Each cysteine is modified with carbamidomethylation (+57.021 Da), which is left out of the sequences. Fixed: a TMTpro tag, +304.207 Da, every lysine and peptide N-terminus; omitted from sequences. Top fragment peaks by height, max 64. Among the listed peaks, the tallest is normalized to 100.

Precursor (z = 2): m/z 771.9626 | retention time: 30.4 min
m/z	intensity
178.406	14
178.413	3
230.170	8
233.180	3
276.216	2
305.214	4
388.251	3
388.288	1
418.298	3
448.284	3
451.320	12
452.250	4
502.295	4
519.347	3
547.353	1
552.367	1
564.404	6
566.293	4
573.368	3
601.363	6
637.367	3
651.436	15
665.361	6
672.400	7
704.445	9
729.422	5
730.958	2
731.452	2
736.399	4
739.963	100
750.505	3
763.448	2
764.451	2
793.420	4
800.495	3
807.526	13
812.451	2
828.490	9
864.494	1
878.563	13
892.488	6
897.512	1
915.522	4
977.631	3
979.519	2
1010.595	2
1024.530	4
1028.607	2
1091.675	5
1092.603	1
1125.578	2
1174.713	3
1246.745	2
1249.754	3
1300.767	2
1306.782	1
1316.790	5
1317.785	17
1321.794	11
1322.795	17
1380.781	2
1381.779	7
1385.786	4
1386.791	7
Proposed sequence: M[Oxidation]NVAGVSLK (confidence 0.99)
Chemical formula: C55[13C]14H121N13[15N]4O19S
Matched intensity: 61%
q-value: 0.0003
Protein: L-lactate dehydrogenase A chain (LDHA, P00338)
Residues: 204-212
Species: Homo sapiens
Neutral mass: 1541.911 Da
Peptide ends: one end was not made by the enzyme
Identified fragments:
y1 +K: 451.320
y2 +L: 564.404
y3 +S: 651.436
y4 +V: 750.505
y5 +G: 807.526
y6 +A: 878.563
y7 +V: 977.631
y8 +N: 1091.675
b1 +M[Oxidation]: 452.250
b2 +N: 566.293
b3 +V: 665.361
b4 +A: 736.399
b5 +G: 793.420
b6 +V: 892.488
b7 +S: 979.519
b8 +L: 1092.603
b2-CH4SO: 502.295
b3-CH4SO: 601.363
b4-CH4SO: 672.400
b5-CH4SO: 729.422
b6-CH4SO: 828.490
b7-CH4SO: 915.522
b8-CH4SO: 1028.607
a3: 637.367
a6: 864.494
precursor-CH4SO++: 739.963
precursor-NH3++: 763.448
intact tag: 305.214

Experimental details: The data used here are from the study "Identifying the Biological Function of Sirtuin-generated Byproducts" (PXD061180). Sample species: Homo sapiens. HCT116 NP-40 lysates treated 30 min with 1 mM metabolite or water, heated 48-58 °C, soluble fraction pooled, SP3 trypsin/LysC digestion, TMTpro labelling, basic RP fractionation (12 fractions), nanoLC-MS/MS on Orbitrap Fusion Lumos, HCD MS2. Sample details: strain: HCT116; material: cell lysate; extract: soluble fraction after 48-58 °C heat gradient; multiplexed treatments: water control, O-acetyl-ADP-ribose, ADP-ribose, nicotinamide, NAD, AMP (1 mM each). Proteolysis: trypsin. Recorded with HCD fragmentation (instrument: Orbitrap Fusion Lumos).